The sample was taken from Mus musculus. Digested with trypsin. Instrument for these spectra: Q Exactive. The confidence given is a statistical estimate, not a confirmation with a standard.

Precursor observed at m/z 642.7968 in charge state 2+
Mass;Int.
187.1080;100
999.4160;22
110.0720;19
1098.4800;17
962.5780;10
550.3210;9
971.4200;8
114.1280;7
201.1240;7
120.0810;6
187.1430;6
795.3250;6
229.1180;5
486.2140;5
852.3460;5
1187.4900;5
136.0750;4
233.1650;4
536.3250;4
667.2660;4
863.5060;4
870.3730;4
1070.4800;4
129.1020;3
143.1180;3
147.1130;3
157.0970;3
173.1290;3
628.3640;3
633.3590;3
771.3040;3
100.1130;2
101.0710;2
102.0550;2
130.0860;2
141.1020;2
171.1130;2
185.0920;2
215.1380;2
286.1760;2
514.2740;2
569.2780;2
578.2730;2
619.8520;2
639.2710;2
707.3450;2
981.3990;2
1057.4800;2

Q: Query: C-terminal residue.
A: Residue: alanine (A).

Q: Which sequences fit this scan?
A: VEADDHQGFVPA (99%)

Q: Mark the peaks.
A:
Imm-Q: 101.0710
Imm-E: 102.0550
Imm-H: 110.0720
Imm-F: 120.0810
y2: 187.1080
a2: 201.1240
b2: 229.1180
y3: 286.1760
a6: 639.2710
b6: 667.2660
b7: 795.3250
b8: 852.3460
a9: 971.4200
b9-H2O: 981.3990
b9: 999.4160
b10: 1098.4800

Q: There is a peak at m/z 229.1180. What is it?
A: m/z 229.1180 is b2: the first 2 residues (VE), charge 1+.

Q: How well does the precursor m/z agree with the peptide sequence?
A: The calculated m/z is 642.7964, so the error is +0.6 ppm.

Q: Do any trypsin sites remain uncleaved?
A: Zero missed sites.

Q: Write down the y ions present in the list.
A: y2 and y3.